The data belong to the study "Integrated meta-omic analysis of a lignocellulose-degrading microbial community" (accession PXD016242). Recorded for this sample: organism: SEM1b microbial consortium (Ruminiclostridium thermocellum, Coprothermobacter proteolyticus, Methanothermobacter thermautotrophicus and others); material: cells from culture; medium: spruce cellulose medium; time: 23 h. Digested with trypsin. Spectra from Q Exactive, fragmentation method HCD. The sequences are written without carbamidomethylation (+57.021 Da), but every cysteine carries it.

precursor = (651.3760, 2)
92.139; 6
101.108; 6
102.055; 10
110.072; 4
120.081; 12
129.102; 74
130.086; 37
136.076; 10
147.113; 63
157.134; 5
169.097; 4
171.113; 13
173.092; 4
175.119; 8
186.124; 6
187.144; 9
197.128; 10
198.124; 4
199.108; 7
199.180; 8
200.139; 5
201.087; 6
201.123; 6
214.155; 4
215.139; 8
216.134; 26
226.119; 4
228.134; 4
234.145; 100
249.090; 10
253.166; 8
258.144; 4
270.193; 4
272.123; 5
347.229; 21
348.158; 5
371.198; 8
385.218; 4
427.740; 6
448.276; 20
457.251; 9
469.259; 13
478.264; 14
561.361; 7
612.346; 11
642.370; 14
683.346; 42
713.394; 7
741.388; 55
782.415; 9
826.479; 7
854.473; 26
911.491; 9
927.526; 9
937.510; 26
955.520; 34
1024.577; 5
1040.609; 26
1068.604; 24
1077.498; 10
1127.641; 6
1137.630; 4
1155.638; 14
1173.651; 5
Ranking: {"LRDNLEITLSK": "secure, 99%"}
Calculated mass: 1300.7351 Da
Intensity explained: 77%
Cleavages seen: 8 of 10
Protein match: IMP dehydrogenase (Cthe_0681, A3DD87)
Protein's organism: Acetivibrio thermocellus
Fragment annotation: 101.108 (immonium K), 102.055 (immonium E), 129.102 (y1-H2O), 130.086 (y1-NH3), 147.113 (y1), 187.144 (int IT-CO), 197.128 (int IT-H2O), 200.139 (int NL-CO), 201.123 (int LS), 215.139 (int IT), 216.134 (y2-H2O), 228.134 (int NL), 234.145 (y2), 253.166 (b2-NH3), 270.193 (b2), 347.229 (y3), 371.198 (b6++), 385.218 (b3), 427.740 (b7++), 448.276 (y4), 469.259 (b8-H2O++), 478.264 (b8++), 561.361 (y5), 612.346 (b5), 642.370 (precursor-H2O++), 713.394 (a6), 741.388 (b6), 826.479 (a7), 854.473 (b7), 927.526 (a8), 937.510 (b8-H2O), 955.520 (b8), 1040.609 (a9), 1068.604 (b9), 1127.641 (a10), 1137.630 (b10-H2O), 1155.638 (b10)